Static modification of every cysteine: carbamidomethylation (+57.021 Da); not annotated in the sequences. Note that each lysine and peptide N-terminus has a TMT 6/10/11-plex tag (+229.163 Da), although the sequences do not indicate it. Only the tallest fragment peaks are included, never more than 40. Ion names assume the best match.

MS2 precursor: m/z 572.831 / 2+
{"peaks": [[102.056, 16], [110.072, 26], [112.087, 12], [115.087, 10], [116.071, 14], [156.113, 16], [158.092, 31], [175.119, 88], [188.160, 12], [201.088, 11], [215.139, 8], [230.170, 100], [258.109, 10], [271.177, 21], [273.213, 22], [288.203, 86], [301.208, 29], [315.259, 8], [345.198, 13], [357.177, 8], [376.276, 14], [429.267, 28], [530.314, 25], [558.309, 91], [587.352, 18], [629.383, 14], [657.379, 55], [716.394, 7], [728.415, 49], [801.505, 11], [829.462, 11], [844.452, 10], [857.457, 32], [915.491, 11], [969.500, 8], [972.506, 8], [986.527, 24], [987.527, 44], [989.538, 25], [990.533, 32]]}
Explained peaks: y1 +R at 175.119 | y2 +L at 288.203 | y5 +VAE at 587.352 | y6 +E at 716.394 | y7 +Q at 844.452 | b1 +A at 301.208 | b2 +Q at 429.267 | b3 +E at 558.309 | b4 +V at 657.379 | b5 +A at 728.415 | b6 +E at 857.457 | y1-17 at 158.092 | y2-17 at 271.177 | a1 at 273.213 | a3 at 530.314 | a4 at 629.383 | a6 at 829.462 | internal-AE at 201.088 | internal-QE at 258.109 | internal-QEV at 357.177 | E immonium at 102.056 | R-17 immonium at 112.087 | cleaved tag at 230.170
Leading candidate: AQEVAELR
Estimated confidence: very high
Alternatives: none found
Mods: only the fixed ones; Molecular formula: C46[13C]4H86N13[15N]O16; Monoisotopic mass: 1143.6451 Da; Explained intensity: 73%; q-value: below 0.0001; Neutral mass: 1143.647 Da

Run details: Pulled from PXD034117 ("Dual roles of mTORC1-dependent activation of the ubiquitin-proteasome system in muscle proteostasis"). The material is from Mus musculus. Experimental condition: material: skeletal muscle. Protease used: trypsin. Spectra were acquired on Q Exactive HF.